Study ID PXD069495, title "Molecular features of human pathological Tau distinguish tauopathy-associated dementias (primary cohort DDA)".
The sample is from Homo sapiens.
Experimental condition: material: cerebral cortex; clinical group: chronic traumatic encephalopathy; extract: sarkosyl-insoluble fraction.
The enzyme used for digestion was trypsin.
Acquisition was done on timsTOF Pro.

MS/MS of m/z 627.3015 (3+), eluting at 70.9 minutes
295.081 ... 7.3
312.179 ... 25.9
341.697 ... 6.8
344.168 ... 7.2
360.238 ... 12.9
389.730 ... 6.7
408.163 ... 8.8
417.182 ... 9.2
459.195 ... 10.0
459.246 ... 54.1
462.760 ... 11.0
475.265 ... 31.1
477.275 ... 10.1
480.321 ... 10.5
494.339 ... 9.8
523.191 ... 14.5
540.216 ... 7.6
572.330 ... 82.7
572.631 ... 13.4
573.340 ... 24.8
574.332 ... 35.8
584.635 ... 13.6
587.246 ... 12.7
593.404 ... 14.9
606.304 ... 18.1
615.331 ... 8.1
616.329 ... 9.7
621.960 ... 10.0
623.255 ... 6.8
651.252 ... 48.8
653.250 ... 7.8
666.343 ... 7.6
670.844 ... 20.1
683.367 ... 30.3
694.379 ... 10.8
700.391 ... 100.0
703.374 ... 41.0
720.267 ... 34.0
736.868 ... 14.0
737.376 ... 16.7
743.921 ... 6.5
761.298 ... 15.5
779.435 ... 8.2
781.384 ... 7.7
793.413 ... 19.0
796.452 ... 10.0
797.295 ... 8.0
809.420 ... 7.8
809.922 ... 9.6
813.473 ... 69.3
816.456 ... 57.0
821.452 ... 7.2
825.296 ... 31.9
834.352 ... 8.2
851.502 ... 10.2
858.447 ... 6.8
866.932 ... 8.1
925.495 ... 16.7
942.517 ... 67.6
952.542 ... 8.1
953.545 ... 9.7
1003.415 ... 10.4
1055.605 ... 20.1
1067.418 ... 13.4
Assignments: 312.179 = y2+ +HR, 459.246 = y3+ +F, 572.330 = y4+ +L, 700.391 = y5+ +Q, 813.473 = y6+ +L, 942.517 = y7+ +E, 1055.605 = y8+ +L, 615.331 = y9++ +C(+71.04), 736.868 = y11++ +DQ, 793.413 = y12++ +L, 866.932 = y13++ +M(+15.99), 295.081 = b2+ +M(+15.99)M(+15.99), 408.163 = b3+ +L, 523.191 = b4+ +D, 651.252 = b5+ +Q, 825.296 = b6+ +C(+71.04), 1067.418 = b8+ +LE, 683.367 = y5-NH3+, 796.452 = y6-NH3+, 925.495 = y7-NH3+, 462.760 = y7-H2O++, 670.844 = y10-NH3++, 459.195 = b4-CH4SO+, 761.298 = b6-CH4SO+, 623.255 = a5+, 797.295 = a6+, 417.182 = C(+71.04)LE internal, 737.376 = y11++ isotope
Best hit: M(+15.99)M(+15.99)LDQC(+71.04)LELQLFHR
Assignment confidence: 99%
Modified residues: oxidation on M1, oxidation on M2 and propionamide on C6
Formula: C80H130N22O24S3
Calculated mass: 1878.8790 Da
Precursor error: +1.9 ppm
Explained intensity: 59%
Bond coverage: 12 of 13
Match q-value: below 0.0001
Protein: Spectrin alpha chain, non-erythrocytic 1 (SPTAN1, Q13813)
Organism: Homo sapiens
Residues the ladder does not order: H13-R14